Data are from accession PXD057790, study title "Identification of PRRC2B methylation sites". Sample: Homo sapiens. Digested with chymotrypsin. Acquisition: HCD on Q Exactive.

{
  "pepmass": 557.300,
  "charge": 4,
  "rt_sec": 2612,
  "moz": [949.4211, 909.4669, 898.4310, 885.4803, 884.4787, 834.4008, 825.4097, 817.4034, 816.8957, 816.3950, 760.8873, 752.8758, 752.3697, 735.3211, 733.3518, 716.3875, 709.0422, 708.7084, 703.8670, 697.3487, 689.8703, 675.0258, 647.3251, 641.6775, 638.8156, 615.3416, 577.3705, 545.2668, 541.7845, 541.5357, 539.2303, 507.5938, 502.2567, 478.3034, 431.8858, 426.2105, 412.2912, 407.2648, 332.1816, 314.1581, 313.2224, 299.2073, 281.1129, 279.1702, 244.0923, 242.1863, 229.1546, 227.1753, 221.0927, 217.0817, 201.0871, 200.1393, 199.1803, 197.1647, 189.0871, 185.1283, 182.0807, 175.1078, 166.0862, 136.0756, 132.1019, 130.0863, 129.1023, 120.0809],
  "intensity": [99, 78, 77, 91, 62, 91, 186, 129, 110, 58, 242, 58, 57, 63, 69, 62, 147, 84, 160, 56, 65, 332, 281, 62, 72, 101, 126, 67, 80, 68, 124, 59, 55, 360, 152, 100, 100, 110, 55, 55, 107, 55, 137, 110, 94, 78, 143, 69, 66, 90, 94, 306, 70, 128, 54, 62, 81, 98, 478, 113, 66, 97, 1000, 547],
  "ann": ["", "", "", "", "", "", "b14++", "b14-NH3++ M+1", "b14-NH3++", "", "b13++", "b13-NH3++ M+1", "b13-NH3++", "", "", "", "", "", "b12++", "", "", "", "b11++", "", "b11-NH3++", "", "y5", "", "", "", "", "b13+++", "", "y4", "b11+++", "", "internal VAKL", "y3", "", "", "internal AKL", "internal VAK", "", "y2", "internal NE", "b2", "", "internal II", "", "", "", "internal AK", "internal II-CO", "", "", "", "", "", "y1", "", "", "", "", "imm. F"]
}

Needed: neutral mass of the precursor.
From (m/z − 1.00728) × 4 we get 2225.171 Da.

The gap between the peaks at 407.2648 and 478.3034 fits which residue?
The gap equals 71.0386 and corresponds to alanine (A), which has a residue mass of 71.0371.

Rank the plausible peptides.
1) KIIKDGEQHEDLNEVAKLF | firm